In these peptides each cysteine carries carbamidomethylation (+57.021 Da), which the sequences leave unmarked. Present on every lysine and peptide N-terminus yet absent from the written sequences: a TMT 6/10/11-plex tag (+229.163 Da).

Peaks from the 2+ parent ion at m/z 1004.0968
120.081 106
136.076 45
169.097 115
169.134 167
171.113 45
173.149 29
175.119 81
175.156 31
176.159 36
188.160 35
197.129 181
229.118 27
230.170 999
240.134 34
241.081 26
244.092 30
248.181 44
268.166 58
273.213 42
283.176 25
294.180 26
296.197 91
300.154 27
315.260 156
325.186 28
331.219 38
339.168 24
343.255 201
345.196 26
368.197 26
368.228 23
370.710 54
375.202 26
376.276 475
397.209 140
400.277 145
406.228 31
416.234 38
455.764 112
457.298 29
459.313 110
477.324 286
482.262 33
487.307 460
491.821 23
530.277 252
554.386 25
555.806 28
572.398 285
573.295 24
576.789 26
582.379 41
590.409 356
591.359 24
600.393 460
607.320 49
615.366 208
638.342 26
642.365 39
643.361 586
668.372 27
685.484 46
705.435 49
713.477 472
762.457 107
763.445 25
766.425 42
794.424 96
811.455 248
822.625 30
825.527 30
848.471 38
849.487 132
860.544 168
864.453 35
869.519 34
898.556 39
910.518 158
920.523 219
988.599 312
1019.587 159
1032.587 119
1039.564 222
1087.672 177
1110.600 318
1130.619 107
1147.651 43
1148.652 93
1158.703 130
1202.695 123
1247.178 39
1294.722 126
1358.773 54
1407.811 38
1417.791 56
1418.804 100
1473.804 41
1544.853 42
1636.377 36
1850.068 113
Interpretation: IGSIIFQVASGDITK - 99%
Elemental formula: C86[13C]8H157N19[15N]2O26
Calculated monoisotopic mass: 2006.1818 Da
Mass error: -1.4 ppm
Matched intensity: 56%
Cleavages seen: 14 of 14
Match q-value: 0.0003
Organism: Homo sapiens
Annotated peaks: imm. F at 120.081; VA internal at 171.113; DI internal at 229.118; intact tag at 230.170; a(1)+ at 315.260; b(1)+ at 343.255; FQV internal at 375.202; y(1)+ at 376.276; b(2)+ at 400.277; a(3)+ at 459.313; y(2)+ at 477.324; b(3)+ at 487.307; y(3)-H2O+ at 572.398; b(4)-H2O+ at 582.379; y(3)+ at 590.409; b(4)+ at 600.393; a(5)+ at 685.484; y(4)+ at 705.435; b(5)+ at 713.477; y(5)+ at 762.457; y(6)+ at 849.487; b(6)+ at 860.544; y(7)+ at 920.523; b(7)+ at 988.599; y(8)+ at 1019.587; b(8)+ at 1087.672; y(9)-NH3+ at 1130.619; y(9)+ at 1147.651; b(9)+ at 1158.703; y(10)+ at 1294.722; y(11)+ at 1407.811; b(12)+ at 1417.791

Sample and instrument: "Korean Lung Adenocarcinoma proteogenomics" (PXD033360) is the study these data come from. organism=Homo sapiens. Sample details: material: lung tissue; clinical group: never-smoker lung adenocarcinoma without EGFR or ALK alteration; extract: tryptic peptides, high-pH reversed-phase fraction, global proteome; fraction: 5. The peptides result from digestion with trypsin. Tandem mass spectra were obtained on Q Exactive by means of HCD fragmentation.